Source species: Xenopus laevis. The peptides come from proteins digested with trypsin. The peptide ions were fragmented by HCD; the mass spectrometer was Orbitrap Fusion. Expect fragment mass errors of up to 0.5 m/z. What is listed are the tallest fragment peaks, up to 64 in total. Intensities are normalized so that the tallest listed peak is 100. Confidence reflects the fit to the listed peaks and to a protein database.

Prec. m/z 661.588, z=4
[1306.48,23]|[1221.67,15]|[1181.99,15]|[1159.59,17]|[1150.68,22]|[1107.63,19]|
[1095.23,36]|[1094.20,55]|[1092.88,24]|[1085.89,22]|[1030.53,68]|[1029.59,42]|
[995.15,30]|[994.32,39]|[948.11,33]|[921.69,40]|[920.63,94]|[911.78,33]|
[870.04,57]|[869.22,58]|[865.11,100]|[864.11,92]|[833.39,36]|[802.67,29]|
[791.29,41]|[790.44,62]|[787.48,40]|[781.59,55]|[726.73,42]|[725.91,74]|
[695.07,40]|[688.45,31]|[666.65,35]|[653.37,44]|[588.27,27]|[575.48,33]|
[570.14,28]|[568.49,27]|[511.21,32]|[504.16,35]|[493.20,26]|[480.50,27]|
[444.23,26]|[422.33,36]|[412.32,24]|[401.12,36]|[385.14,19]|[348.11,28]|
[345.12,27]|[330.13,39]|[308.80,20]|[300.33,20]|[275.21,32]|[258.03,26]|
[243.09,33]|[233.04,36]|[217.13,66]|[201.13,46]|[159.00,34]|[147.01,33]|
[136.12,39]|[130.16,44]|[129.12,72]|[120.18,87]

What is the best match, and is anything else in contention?
AANSLEAFIFETQDKLDQAEFKK (0.99)

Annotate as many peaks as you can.
120.18: imm F, 129.12: y1-H2O or b3++, 147.01: y1, 275.21: y2, 422.33: y3, 588.27: b11-H2O++, 725.91: y12++, 790.44: y13++, 833.39: b15++ or b22+++, 864.11: y14++, 920.63: y15++, 994.32: y16++, 1029.59: y17++, 1094.20: y18++, 1150.68: y19++, 1221.67: y10

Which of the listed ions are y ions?
y1, y2, y3, y10, y12, y13, y14, y15, y16, y17, y18 and y19.

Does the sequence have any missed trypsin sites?
2 missed, following K15 and K22.

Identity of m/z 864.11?
At m/z 864.11: y14++, corresponding to the last 14 residues (FETQDKLDQAEFKK), charge 2+.

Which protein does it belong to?
Hypoxia up-regulated protein 1 (hyou1.S, A0A8J0U6D9), residues 786 to 808; it is shared, with other genes numbering 1.